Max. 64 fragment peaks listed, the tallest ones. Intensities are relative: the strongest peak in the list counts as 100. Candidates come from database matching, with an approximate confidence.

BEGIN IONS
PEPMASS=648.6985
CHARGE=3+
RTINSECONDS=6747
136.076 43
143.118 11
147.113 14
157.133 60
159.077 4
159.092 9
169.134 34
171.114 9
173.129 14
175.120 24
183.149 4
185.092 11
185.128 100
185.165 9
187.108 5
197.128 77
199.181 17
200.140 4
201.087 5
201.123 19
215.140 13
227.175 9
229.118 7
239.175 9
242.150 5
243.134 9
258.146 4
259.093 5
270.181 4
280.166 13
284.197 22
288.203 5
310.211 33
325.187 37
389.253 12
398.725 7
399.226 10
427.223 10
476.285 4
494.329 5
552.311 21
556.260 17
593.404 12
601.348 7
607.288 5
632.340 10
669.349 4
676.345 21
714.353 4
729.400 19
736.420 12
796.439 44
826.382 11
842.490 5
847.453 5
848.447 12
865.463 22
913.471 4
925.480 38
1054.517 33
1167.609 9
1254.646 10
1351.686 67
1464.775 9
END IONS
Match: ALVPVLPSIEEFPYTIR
Assignment confidence: 0.99
Other possibilities: n/a
Elemental formula: C93H146N20O25
Monoisotopic mass: 1943.0768 Da
Precursor mass error: -1.6 ppm
Explained intensity: 74%
Bonds covered: 14 of 16
Residues the ladder does not order: A1-L2, P4-V5
Fragment assignments: imm Y at 136.076; a2 at 157.133; int. VP-CO at 169.134; int. SI-CO at 173.129; y1 at 175.120; int. PS at 185.092; b2 at 185.128; int. VP at 197.128; int. SI at 201.123; int. TI at 215.140; int. IE at 243.134; int. EE at 259.093; b3 at 284.197; y2 at 288.203; int. LVP at 310.211; y5^2+ at 325.187; y3 at 389.253; y6^2+ at 398.725; y4 at 552.311; int. PSIEE at 556.260; b6 at 593.404; y5-NH3 at 632.340; y11^2+ at 676.345; y6 at 796.439; y7 at 925.480; y8 at 1054.517; y9 at 1167.609; y10 at 1254.646; y11 at 1351.686; y12 at 1464.775

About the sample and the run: Digestion was done with trypsin.